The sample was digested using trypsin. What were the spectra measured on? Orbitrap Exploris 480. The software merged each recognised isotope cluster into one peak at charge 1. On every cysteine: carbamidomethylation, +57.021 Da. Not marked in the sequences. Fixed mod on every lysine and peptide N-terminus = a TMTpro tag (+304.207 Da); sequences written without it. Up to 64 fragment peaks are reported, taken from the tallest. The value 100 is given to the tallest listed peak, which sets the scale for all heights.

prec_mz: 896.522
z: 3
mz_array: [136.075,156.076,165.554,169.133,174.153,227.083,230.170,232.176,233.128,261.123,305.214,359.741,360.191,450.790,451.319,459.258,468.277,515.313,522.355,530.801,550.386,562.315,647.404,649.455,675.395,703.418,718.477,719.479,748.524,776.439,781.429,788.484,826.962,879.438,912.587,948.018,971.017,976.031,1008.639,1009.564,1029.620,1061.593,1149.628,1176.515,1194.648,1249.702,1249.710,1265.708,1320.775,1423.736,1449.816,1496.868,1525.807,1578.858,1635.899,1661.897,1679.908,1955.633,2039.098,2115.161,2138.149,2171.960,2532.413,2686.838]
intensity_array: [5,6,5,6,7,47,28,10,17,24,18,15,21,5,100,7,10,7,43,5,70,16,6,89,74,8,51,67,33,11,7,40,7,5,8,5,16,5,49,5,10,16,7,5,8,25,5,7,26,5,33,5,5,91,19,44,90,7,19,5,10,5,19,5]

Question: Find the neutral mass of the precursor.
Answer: First m/z − 1.00728, then × 3: 2686.544 Da.

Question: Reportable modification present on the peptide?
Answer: No modifications to list.

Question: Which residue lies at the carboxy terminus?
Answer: Lysine (K).

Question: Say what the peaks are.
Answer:
m/z 451.319: y1
m/z 550.386: y2
m/z 649.455: y3
m/z 748.524: y4
m/z 1008.639: y6
m/z 468.277: b1
m/z 450.790: b2²⁺
m/z 1029.620: b3
m/z 515.313: b3²⁺
m/z 1249.710: b5
m/z 1449.816: b7
m/z 1578.858: b8
m/z 1679.908: b9
m/z 2039.098: b12
m/z 2138.149: b13
m/z 1661.897: b9-H2O
m/z 233.128: int. PY-CO
m/z 261.123: int. PY
m/z 360.191: int. PYV
m/z 459.258: int. PYVV
m/z 136.075: immonium Y
m/z 305.214: whole tag

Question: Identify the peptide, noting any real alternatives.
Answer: {"YKEYGVTETPYVVVK": "99%"}

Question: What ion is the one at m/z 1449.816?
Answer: The signal at m/z 1449.816 corresponds to b7, namely the first 7 residues (YKEYGVT), charge 1+.

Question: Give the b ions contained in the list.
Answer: b1, b2, b3, b5, b7, b8, b9, b12 and b13.

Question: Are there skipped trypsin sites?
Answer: Count: 1. Location: after K2.